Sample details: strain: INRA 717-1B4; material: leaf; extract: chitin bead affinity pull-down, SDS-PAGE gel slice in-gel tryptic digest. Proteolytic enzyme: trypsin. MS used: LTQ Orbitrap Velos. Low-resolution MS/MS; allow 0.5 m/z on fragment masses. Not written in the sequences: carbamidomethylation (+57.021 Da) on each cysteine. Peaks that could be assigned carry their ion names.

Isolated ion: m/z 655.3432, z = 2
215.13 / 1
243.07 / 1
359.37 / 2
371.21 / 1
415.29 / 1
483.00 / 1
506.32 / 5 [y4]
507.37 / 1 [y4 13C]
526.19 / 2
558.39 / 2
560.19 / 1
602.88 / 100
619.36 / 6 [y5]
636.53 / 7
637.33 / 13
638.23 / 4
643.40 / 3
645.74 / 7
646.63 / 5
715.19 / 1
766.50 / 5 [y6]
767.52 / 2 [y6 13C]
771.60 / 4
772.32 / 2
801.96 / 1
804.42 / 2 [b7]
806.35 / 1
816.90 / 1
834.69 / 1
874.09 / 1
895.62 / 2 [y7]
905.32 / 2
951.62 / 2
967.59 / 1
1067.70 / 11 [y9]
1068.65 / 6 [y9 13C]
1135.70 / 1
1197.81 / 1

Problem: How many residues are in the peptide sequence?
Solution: It has 11 residues.

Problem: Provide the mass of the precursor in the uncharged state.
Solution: 1308.672 Da, the result of (m/z minus 1.00728) times 2.

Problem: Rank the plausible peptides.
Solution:
1. IEGDEFLFLAR: high, 99%

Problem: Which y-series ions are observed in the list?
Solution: y4, y5, y6, y7 and y9.

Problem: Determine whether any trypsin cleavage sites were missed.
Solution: None were missed.

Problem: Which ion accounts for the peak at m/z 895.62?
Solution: m/z 895.62 corresponds to y7, i.e. the last 7 residues (EFLFLAR), charge 1+.